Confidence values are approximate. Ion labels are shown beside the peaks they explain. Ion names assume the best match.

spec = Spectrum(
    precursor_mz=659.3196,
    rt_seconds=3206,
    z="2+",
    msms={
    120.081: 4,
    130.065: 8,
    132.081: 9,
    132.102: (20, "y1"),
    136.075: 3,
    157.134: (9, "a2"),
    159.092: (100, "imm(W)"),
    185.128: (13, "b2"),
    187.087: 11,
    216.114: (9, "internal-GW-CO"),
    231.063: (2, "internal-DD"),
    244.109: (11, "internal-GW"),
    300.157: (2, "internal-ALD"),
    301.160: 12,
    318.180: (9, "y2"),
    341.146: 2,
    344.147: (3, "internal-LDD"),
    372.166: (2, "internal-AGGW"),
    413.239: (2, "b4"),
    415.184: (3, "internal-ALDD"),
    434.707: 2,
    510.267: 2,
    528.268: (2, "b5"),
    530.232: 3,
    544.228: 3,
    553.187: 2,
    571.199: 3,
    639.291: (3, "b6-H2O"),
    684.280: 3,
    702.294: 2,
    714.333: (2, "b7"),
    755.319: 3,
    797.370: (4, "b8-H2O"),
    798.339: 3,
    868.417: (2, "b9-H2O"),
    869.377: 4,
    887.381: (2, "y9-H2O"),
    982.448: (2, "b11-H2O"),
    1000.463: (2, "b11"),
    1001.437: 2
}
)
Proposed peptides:
* IALDDEGTAGGWL 99%
Modifications: none | Monoisotopic mass: 1316.6248 Da | Mass error: -0.2 ppm | Backbone bonds with an ion: 6 of 12 | Source protein: Maltase-glucoamylase (MGAM, O43451) | Location: 2634-2646 | Species: Homo sapiens | Termini: one end was not made by the enzyme | Stretches of unproven order: I1-A2, L3-D4, E6-G7, T8-G11

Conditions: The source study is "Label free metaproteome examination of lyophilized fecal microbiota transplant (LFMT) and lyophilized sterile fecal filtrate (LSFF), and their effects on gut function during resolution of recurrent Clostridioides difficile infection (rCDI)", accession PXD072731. Taxonomy: Homo sapiens. The digest was prepared with trypsin. Fragmentation was carried out by HCD, with Orbitrap Exploris 480 as the instrument.